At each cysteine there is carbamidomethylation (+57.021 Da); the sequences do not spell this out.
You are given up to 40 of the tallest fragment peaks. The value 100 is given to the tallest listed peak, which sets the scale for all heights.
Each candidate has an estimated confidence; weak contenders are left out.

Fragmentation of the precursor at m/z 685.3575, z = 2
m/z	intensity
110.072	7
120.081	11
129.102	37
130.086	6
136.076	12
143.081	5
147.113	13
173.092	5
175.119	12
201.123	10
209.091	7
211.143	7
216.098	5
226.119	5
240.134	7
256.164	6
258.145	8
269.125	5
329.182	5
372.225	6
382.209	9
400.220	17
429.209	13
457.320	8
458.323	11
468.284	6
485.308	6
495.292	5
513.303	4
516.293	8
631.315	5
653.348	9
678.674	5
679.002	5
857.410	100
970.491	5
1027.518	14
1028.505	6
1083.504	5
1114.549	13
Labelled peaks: 175.119 y1 +R | 516.293 y5 | 631.315 y6 +D | 857.410 y8 +PE | 429.209 y8 2+ | 970.491 y9 +L | 1027.518 y10 +G | 1114.549 y11 +S | 143.081 b2 +AA | 256.164 b3 +L | 400.220 b5 +SG | 513.303 b6 +L | 382.209 b5-H2O | 495.292 b6-H2O | 372.225 a5 | 485.308 a6 | 201.123 internal LS | 211.143 internal LP | 240.134 internal LSG-H2O | 258.145 internal LSG | 329.182 internal ALSG
Candidate: AALSGLPEDAQAAR (confident)
Modifications: none
Molecular formula: C57H96N18O21
Share of listed intensity explained: 61%
Bonds covered: 8 of 13
Precursor neutral mass: 1368.700 Da

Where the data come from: Proteins were proteolysed with trypsin.